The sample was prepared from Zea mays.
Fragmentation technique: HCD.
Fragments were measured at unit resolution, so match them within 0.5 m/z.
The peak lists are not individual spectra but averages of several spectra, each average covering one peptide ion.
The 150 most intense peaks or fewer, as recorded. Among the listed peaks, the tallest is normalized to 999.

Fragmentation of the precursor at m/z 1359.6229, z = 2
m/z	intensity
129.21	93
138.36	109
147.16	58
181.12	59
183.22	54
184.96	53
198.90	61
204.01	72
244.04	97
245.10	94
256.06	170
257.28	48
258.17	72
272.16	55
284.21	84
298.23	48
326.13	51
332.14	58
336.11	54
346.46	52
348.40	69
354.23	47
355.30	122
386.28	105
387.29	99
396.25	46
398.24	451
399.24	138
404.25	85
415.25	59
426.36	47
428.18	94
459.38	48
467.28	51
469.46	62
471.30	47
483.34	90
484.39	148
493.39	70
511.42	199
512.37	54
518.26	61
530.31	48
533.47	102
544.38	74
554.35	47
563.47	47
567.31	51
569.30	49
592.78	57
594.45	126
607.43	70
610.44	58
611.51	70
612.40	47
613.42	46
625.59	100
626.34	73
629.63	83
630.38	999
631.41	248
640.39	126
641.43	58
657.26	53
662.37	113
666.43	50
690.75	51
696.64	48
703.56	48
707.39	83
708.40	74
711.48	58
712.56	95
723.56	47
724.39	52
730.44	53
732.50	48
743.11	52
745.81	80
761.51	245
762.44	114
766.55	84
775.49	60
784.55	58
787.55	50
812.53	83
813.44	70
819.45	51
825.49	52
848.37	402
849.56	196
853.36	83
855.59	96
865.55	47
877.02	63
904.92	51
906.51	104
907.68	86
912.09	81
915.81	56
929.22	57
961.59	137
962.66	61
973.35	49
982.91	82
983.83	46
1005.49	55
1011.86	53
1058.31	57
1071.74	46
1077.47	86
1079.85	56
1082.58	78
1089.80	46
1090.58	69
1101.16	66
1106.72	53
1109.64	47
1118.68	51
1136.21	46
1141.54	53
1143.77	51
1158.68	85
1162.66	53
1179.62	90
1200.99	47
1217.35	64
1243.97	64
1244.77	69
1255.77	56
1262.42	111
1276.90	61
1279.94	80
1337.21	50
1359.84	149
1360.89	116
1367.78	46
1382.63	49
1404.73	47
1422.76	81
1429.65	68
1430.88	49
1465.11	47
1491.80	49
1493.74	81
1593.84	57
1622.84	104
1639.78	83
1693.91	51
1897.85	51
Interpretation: VNPWNIEATAEAM(ox)NEAISMPEQEK, 99%
Modified residues: oxidation on M13; Elemental formula: C115H180N30O42S2; Calculated monoisotopic mass: 2717.2313 Da; Cleavages seen: 12 of 23; Residues the ladder does not order: V1-N5, I6-T9, M13-A16, Q22-E23
What each peak is:
129.21 → y1-H2O
147.16 → y1
386.28 → y3-H2O
404.25 → y3
469.46 → a4
533.47 → y4
594.45 → b5-NH3
611.51 → b5
630.38 → y5
631.41 → y5 13C
707.39 → b6-NH3
761.51 → y6
762.44 → y6 13C
825.49 → a7
848.37 → y7
849.56 → y7 13C
906.51 → b8-H2O
961.59 → y8
962.66 → y8 13C
1404.73 → y12-H2O
1422.76 → y12
1493.74 → y13
1622.84 → y14
1693.91 → y15